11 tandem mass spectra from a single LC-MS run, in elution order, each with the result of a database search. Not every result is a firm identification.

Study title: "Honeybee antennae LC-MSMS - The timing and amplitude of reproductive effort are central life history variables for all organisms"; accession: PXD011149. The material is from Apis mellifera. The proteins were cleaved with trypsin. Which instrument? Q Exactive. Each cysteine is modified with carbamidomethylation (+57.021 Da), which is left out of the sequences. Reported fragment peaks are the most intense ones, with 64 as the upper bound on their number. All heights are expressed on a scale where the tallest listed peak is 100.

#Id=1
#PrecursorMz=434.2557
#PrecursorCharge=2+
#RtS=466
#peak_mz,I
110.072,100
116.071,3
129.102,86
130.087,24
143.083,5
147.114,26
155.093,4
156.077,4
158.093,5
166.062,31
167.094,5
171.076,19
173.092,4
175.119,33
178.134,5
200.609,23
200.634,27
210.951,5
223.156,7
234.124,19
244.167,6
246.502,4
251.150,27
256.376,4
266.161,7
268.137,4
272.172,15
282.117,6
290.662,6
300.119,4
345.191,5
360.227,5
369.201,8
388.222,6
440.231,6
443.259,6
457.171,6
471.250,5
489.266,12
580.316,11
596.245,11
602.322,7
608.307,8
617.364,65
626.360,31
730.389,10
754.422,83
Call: IHKENVK
Confidence in the match: very likely, 90%
Share of listed intensity explained: 57% | Order not shown by the fragments: N5-V6
What each peak is:
110.072 imm. H
129.102 y1-H2O
130.087 y1-NH3
147.114 y1
223.156 a2
251.150 b2
266.161 internal HK
360.227 y3
369.201 y6-NH3(2+)
471.250 y4-H2O
489.266 y4
617.364 y5
754.422 y6

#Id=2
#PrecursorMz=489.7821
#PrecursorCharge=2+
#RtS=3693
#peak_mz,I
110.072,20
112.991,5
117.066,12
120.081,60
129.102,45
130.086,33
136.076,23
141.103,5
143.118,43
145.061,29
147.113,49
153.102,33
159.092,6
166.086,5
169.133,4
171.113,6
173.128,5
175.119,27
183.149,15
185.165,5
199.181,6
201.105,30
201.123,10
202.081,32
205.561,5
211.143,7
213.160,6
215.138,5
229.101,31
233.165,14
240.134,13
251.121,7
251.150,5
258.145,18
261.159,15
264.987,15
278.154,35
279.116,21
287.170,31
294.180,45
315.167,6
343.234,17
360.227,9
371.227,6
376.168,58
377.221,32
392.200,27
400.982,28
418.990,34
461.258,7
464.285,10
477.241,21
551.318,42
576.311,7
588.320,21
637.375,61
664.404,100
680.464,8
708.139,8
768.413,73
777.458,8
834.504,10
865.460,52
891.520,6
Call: SGGILSGIFK
Confidence in the match: very likely, 90%
Share of listed intensity explained: 38% | Order not shown by the fragments: G7-I8
What each peak is:
117.066 a2
120.081 imm. F
129.102 y1-H2O
130.086 y1-NH3
145.061 b2
147.113 y1
202.081 b3
240.134 internal LSG-H2O
258.145 internal LSG
287.170 a4
294.180 y2
315.167 b4
371.227 internal GILS
464.285 y4
551.318 y5
664.404 y6
834.504 y8
891.520 y9

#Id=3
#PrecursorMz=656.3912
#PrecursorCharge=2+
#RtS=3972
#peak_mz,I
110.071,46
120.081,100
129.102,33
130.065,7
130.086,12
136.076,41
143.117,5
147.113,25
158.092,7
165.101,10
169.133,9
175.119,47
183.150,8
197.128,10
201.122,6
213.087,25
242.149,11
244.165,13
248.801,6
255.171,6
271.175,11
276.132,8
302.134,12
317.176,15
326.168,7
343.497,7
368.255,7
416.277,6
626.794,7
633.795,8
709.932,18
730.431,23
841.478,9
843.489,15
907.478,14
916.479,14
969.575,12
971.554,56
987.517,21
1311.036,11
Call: AGLVGALLNTNLR
Confidence in the match: very likely, 85%
Share of listed intensity explained: 24% | Order not shown by the fragments: A1-L3, G5-A6, L8-L12
What each peak is:
158.092 y1-NH3
175.119 y1
242.149 b3
271.175 y2-NH3
730.431 y6
843.489 y7
971.554 y9

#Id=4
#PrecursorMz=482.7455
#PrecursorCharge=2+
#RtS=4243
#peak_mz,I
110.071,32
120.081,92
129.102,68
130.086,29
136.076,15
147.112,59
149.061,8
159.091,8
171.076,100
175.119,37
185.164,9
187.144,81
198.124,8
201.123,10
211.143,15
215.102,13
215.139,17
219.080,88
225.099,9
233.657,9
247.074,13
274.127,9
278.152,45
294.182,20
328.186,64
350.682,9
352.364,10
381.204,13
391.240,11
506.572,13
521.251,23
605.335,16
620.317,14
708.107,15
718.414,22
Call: DMLDVLMK
Confidence in the match: very likely, 90%
Share of listed intensity explained: 41% | Order not shown by the fragments: D1-M2, D4-V5
What each peak is:
129.102 y1-H2O
130.086 y1-NH3
147.112 y1
219.080 a2
247.074 b2
278.152 y2
328.186 internal LDV
391.240 y3
605.335 y5
718.414 y6

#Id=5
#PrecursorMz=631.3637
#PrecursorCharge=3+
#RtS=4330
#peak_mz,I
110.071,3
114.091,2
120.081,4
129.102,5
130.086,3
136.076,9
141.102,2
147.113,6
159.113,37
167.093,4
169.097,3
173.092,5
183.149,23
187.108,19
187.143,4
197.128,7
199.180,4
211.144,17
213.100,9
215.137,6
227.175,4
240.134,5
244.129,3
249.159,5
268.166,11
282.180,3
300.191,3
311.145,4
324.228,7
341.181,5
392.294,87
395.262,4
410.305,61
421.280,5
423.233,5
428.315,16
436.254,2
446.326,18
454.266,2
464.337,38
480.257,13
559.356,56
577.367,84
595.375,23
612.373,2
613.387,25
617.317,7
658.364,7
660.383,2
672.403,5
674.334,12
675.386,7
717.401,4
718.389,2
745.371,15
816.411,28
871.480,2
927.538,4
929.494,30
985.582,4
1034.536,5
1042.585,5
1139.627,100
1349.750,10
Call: no peptide assigned

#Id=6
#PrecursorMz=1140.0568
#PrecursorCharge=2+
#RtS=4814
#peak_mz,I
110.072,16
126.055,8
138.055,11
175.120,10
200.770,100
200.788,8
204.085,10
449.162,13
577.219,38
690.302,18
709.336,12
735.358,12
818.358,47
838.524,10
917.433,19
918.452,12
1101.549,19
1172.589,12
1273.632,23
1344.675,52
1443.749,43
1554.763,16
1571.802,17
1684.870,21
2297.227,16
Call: [Gln->pyro-Glu]-QAM[Oxidation]HQLQVATAALNAAQATADR
Confidence in the match: very likely, 90%
Share of listed intensity explained: 65% | Order not shown by the fragments: Q1-Q5, A12-L13, N14-D21
What each peak is:
110.072 imm. H
175.120 y1
449.162 b4-H2O
577.219 b5-H2O
690.302 b6-H2O
818.358 b7-H2O
917.433 y9
1101.549 y11
1172.589 y12
1273.632 y13
1344.675 y14
1443.749 y15
1554.763 y16-NH3
1571.802 y16
1684.870 y17

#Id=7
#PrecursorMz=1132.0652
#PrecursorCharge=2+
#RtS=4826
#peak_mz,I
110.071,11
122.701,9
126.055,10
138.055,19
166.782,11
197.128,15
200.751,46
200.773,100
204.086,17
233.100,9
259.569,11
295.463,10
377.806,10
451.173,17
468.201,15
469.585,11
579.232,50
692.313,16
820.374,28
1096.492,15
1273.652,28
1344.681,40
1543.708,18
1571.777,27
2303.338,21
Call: [Gln->pyro-Glu]-QAMHQLQVATAALNAAQATADR
Confidence in the match: very likely, 90%
Share of listed intensity explained: 36% | Order not shown by the fragments: Q1-H4, T10-R22
What each peak is:
110.071 imm. H
451.173 b4
468.201 internal AMHQ
579.232 b5
692.313 b6
820.374 b7
1273.652 y13
1344.681 y14

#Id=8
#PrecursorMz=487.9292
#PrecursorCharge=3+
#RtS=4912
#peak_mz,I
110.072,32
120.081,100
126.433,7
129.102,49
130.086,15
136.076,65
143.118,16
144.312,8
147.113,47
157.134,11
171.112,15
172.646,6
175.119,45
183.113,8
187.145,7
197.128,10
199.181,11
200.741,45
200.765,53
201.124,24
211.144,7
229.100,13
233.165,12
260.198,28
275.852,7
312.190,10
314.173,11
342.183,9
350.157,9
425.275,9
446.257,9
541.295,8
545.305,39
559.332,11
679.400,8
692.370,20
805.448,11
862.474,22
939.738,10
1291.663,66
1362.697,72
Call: none found

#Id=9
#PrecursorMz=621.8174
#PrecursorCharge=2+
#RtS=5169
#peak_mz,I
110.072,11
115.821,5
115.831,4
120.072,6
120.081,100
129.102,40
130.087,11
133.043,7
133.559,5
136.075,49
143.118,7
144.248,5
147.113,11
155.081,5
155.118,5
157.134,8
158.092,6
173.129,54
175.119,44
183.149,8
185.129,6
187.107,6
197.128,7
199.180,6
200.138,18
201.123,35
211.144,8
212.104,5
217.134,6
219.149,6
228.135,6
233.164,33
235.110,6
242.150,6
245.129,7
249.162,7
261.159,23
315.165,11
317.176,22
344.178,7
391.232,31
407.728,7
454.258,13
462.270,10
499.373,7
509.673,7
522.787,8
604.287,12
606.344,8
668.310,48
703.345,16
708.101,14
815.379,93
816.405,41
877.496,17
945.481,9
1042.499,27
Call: SLNIFGSYWR
Confidence in the match: likely, 75%
What each peak is:
120.081 imm. F
136.075 imm. Y
158.092 y1-NH3
173.129 a2
175.119 y1
200.138 internal LN-CO
201.123 b2
228.135 internal LN
233.164 internal IF-CO
261.159 internal IF
315.165 b3
668.310 y5
815.379 y6
1042.499 y8

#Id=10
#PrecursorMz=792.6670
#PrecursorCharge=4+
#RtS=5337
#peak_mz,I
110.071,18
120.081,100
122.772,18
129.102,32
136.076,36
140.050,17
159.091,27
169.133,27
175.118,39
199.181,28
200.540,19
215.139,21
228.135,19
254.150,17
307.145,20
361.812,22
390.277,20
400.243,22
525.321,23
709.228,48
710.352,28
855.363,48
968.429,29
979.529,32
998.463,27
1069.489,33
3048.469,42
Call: no peptide assigned

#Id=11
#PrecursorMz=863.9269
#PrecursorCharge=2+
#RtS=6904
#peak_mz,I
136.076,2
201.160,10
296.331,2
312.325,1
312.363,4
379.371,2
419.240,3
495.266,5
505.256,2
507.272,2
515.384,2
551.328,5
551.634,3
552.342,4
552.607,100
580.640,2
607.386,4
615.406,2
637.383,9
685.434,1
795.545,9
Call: unknown